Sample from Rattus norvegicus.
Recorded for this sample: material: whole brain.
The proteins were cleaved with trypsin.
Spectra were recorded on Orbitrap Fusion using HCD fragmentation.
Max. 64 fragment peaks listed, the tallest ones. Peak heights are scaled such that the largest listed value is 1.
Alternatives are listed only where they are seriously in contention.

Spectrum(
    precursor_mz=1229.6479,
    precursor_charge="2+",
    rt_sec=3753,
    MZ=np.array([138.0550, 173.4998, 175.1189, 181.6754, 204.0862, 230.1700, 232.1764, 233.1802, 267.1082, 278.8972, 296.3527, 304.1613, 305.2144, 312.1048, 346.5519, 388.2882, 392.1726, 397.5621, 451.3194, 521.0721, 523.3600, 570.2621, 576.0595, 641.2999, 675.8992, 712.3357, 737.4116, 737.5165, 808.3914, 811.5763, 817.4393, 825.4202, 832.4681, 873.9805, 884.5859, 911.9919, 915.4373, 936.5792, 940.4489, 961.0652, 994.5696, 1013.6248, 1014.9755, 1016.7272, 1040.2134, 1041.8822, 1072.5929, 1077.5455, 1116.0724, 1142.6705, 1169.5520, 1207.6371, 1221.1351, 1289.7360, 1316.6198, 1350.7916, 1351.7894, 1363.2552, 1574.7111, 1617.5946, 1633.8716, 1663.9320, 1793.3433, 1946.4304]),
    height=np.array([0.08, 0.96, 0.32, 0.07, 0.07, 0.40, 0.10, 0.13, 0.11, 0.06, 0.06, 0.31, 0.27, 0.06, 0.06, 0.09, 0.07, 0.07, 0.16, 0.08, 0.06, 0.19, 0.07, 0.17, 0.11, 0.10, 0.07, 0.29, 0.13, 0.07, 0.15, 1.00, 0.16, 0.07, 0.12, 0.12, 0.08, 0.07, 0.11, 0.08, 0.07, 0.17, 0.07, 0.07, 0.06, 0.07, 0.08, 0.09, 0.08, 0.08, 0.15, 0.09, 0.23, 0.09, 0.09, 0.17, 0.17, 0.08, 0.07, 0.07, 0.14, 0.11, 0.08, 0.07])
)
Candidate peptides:
* [+304.2071]-K[+304.2071]FEEFQTDLAAHEER: confident, 99%
Elemental formula: C97[13C]14H170N24[15N]4O34
Theoretical neutral mass: 2457.2785 Da
Matched intensity: 48%
Cleavages seen: 12 of 14
Precursor neutral mass: 2457.281 Da
Residues the ladder does not order: Q6-T7, H12-E13
Peak labels:
y1: 175.12
int(HE): 267.11
y2: 304.16
cleaved tag: 305.21
y4: 570.26
y5: 641.30
y6: 712.34
b1: 737.52
y7-NH3: 808.39
b8++: 817.44
y7: 825.42
b9++: 873.98
b2: 884.59
y8: 940.45
b3: 1013.62
b4: 1142.67
y10: 1169.55
parent-NH3++: 1221.14
b5: 1289.74
y11: 1316.62
y13: 1574.71
b8: 1633.87